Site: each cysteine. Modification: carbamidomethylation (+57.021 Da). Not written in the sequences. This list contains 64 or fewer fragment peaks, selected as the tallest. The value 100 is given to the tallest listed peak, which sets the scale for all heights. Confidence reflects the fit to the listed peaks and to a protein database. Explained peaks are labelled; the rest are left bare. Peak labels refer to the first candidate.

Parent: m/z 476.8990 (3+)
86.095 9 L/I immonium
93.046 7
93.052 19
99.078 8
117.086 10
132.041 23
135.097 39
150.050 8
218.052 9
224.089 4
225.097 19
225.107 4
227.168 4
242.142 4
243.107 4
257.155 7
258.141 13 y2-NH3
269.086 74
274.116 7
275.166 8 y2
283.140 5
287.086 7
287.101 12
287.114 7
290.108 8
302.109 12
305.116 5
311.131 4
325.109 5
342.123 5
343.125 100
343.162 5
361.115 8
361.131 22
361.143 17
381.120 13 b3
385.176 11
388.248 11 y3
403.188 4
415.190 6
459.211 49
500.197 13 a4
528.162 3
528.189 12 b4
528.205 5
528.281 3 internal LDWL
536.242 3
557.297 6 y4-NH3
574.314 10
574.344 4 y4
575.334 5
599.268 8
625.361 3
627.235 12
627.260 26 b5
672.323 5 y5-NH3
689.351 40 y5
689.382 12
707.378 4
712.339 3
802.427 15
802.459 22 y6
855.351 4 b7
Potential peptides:
- GCYFVLDWLQK (0.99)
PTMs: only the fixed ones
Elemental formula: C68H97N15O17S
Calculated mass: 1427.6908 Da
Explained intensity: 23%
Protein: Ribosomal biogenesis protein LAS1L (LAS1L, Q9Y4W2)
Position in protein: 172-182
Measured neutral mass: 1427.675 Da
Order not shown by the fragments: G1-Y3, Q10-K11

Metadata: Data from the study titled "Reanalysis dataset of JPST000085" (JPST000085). Sample species: Homo sapiens. Recorded for this sample: strain: 585A1 induced pluripotent stem cell line; material: cells. The protease here was trypsin. Data acquired on TripleTOF 5600.